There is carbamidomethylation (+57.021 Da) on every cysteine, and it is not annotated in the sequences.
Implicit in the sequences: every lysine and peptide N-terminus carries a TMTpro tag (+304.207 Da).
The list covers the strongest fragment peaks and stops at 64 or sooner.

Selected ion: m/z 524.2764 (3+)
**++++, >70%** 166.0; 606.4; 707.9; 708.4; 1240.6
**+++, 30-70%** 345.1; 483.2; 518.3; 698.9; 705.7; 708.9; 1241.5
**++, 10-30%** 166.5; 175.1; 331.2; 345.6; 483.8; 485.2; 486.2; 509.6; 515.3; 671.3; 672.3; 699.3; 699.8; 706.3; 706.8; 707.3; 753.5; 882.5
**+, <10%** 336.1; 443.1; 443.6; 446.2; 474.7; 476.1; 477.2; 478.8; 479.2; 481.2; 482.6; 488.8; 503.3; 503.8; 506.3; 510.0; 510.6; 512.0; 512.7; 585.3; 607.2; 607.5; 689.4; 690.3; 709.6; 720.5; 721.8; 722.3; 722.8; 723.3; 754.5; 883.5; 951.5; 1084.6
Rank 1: TAEFESVGDRR (prob. 99%)
Bond coverage: 8 of 10 | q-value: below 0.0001 | Source protein: Uncharacterized protein (KY5_4213, A0A291QBZ8) | Location: 315-325 | Organism: Streptomyces formicae | Stretches of unproven order: T1-A2, S6-V7
Peak labels:
ion	m/z
b9	1240.6
y2^2	166.0
b3	606.4
y8^2	483.2
y6^2	345.1
b9 iso1	1241.5
prec-18^3	518.3
b10^2	698.9
y4-17	486.2
b5	882.5
y6-17	672.3
b4	753.5
y2	331.2
b6^2 or y4-18	485.2
y1	175.1
b6-18	951.5
y4	503.3
b5 iso1	883.5
y6	689.4
b3 iso1	607.2
y5-17	585.3
b2	477.2
b4 iso1	754.5
y3	446.2

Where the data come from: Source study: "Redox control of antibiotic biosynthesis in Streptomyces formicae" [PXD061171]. Organism of origin: Streptomyces formicae. The sample: material: whole-cell biomass; medium: SFM agar; time: 5 days growth. Enzyme: trypsin. Note that the data were acquired on Orbitrap Eclipse with CID fragmentation. Fragments were measured at unit resolution, so match them within 0.5 m/z.